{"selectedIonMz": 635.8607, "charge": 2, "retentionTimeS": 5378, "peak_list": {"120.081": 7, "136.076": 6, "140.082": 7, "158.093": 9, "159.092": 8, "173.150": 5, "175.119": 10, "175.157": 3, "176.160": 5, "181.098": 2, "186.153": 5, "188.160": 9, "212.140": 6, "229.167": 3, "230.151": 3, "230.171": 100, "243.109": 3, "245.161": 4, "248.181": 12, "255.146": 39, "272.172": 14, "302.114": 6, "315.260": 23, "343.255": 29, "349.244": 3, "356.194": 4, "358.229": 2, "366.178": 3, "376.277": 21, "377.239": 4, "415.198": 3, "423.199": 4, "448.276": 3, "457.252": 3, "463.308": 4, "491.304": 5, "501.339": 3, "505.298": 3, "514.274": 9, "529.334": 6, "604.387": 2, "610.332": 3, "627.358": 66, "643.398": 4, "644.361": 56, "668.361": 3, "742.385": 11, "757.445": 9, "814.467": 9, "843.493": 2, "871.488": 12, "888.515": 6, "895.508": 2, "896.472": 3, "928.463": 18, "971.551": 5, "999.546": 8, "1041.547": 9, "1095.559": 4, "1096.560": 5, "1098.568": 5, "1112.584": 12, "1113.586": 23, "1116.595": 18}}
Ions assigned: 175.119 y_1 +R | 272.172 y_2 +P | 457.252 y_4 +GQ | 514.274 y_5 +G | 627.358 y_6 +I | 742.385 y_7 +D | 928.463 y_8 +W | 343.255 b_1 +[+229.1629]-L | 529.334 b_2 +W | 644.361 b_3 +D | 757.445 b_4 +I | 814.467 b_5 +G | 871.488 b_6 +G | 999.546 b_7 +Q | 158.093 y_1-NH3 | 255.146 y_2-NH3 | 610.332 y_6-NH3 | 315.260 a_1 | 501.339 a_2 | 843.493 a_6 | 971.551 a_7 | 243.109 int. GGQ | 302.114 int. WD | 356.194 int. IGGQ | 415.198 int. WDI | 159.092 W immonium | 230.171 tag ion
Hits:
1. [+229.1629]-LWDIGGQPR - 65%
2. [+229.1629]-IWDIGGQPR - 30%
Precursor neutral mass: 1269.707 Da

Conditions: Origin (species): Mus musculus. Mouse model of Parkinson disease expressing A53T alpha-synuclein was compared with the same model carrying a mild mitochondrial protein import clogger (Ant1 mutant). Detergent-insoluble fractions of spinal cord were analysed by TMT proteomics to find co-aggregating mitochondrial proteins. Sample details: material: spinal cord, Triton X-100 insoluble fraction; extract: 0.5% Triton X-100 insoluble fraction. The proteins underwent trypsin digestion. Acquisition was done on Orbitrap Fusion Lumos.